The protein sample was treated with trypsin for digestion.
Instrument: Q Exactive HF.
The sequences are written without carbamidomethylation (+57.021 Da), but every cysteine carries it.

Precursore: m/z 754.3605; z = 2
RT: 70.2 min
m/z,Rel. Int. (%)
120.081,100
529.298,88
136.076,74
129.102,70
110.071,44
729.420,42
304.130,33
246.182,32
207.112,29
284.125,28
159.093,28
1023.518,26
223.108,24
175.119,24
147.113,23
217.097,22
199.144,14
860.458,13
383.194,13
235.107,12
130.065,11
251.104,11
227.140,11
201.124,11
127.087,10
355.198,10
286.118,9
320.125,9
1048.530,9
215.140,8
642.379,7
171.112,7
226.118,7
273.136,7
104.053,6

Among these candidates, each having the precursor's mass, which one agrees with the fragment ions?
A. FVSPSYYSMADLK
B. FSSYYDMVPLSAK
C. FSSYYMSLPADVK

C
b and y ion matches: 1 for A, 4 for B and 8 for C.

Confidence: 99%
Assignments:
mz,ion
147.113,y1
246.182,y2
529.298,y5
642.379,y6
729.420,y7
860.458,y8
1023.518,y9
235.107,b2
129.102,y1-H2O
217.097,b2-H2O
304.130,b3-H2O
207.112,a2
201.124,int. SL
223.108,int. SY-CO
251.104,int. SY
284.125,int. PAD
383.194,int. PADV
104.053,immonium M
120.081,immonium F
136.076,immonium Y